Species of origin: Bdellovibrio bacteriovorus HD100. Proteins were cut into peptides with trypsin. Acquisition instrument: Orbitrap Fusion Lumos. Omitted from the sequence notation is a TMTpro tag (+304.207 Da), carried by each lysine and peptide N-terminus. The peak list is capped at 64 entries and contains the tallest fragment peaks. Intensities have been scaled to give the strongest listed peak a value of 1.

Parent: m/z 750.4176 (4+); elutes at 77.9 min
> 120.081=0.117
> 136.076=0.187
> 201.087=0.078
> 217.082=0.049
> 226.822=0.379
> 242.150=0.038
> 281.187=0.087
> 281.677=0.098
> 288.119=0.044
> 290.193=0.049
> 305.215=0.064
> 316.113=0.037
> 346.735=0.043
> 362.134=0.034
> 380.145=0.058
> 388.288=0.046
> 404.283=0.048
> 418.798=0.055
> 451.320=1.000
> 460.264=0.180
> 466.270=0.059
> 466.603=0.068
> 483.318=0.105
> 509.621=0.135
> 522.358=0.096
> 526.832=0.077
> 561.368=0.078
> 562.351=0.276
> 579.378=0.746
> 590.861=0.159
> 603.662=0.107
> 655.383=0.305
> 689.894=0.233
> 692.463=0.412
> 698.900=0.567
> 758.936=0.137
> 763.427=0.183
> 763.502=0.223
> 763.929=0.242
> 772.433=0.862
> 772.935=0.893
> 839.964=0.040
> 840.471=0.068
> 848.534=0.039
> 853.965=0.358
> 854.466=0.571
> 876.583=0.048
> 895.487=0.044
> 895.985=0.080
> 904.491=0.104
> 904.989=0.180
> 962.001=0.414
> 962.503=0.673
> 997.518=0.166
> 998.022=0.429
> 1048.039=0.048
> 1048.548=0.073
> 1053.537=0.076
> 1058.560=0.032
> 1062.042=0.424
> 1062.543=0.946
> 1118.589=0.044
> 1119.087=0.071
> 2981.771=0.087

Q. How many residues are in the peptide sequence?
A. The peptide has 18 residues.

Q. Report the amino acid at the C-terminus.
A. Lysine, K.

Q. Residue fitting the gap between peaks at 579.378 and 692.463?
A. Taking the difference yields 113.085, in agreement with leucine or isoleucine (L/I), residue mass 113.084.

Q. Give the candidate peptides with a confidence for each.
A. VKESQESFYTDAELALQK 0.99

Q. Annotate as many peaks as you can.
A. 451.32 is y1; 579.38 is y2; 290.19 is y2^2; 692.46 is y3; 346.74 is y3^2; 763.50 is y4; 876.58 is y5; 404.28 is b1; 418.80 is b2^2; 483.32 is b3^2; 526.83 is b4^2; 590.86 is b5^2; 655.38 is b6^2; 698.90 is b7^2; 772.43 is b8^2; 853.97 is b9^2; 904.49 is b10^2; 962.00 is b11^2; 997.52 is b12^2; 1062.04 is b13^2; 1118.59 is b14^2; 561.37 is y2-H2O; 562.35 is y2-NH3; 281.68 is y2-NH3^2; 689.89 is b7-H2O^2; 763.43 is b8-H2O^2; 895.49 is b10-H2O^2; 1053.54 is b13-NH3^2; 201.09 is internal AE; 217.08 is internal ES; 242.15 is internal LQ; 288.12 is internal TDA; 316.11 is internal DAE; 362.13 is internal YTD-H2O; 380.15 is internal YTD; 120.08 is immonium F; 136.08 is immonium Y; 305.22 is intact tag; 763.93 is b8-H2O^2 iso1; 772.94 is b8^2 iso1; 854.47 is b9^2 iso1; 895.99 is b10-H2O^2 iso1; 904.99 is b10^2 iso1; 962.50 is b11^2 iso1; 1062.54 is b13^2 iso1; 1119.09 is b14^2 iso1

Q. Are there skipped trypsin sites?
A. The number of missed sites is 1: after K2.

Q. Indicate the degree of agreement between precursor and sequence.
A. The computed m/z is 750.4193; the error is therefore -2.3 ppm.

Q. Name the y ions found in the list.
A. y1, y2, y3, y4 and y5.

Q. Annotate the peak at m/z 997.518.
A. m/z 997.518 corresponds to b12^2, i.e. the first 12 residues (VKESQESFYTDA), charge 2+.